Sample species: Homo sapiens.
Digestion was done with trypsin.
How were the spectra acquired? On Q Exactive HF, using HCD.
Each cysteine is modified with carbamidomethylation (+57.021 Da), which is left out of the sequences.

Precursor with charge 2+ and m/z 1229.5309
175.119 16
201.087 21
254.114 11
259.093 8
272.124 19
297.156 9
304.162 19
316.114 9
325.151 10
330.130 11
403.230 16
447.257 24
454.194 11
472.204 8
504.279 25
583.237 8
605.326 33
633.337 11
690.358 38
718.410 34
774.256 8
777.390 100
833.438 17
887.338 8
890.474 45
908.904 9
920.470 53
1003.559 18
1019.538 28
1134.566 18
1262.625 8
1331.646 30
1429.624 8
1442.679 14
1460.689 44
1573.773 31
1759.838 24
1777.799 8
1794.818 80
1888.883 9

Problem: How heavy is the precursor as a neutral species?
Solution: 2457.047 Da = 2 × (m/z − 1.00728).

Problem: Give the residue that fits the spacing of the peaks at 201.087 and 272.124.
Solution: Measured gap 71.037 versus residue mass 71.037: a match to alanine (A).

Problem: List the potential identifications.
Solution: EAAAEEGELES[+79.9663]QDVSDLTTVER
Assignment confidence: 0.99

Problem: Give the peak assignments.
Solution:
920.47	y8
1460.69	y13-H3PO4
718.41	y6
605.33	y5
1573.77	y14-H3PO4
1331.65	y12-H3PO4
1019.54	y9
504.28	y4
1759.84	y16-H3PO4
201.09	b2
304.16	y2
272.12	b3
1134.57	y10
833.44	y7
175.12	y1
403.23	y3
330.13	internal-AEE
254.11	b3-H2O
454.19	b5-H2O
325.15	b4-H2O
1888.88	y17-H3PO4
316.11	internal-EEG
583.24	b6-H2O
259.09	internal-EE
1429.62	y12
472.20	b5
1262.63	y11

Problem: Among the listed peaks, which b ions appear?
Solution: b2, b3 and b5.

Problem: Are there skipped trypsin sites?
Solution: Missed sites: 0.

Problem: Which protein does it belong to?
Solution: Transcription initiation factor TFIID subunit 11 (TAF11, Q15544), residues 50 to 71.

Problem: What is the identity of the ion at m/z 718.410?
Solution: At m/z 718.410: y6, corresponding to the last 6 residues (LTTVER), charge 1+.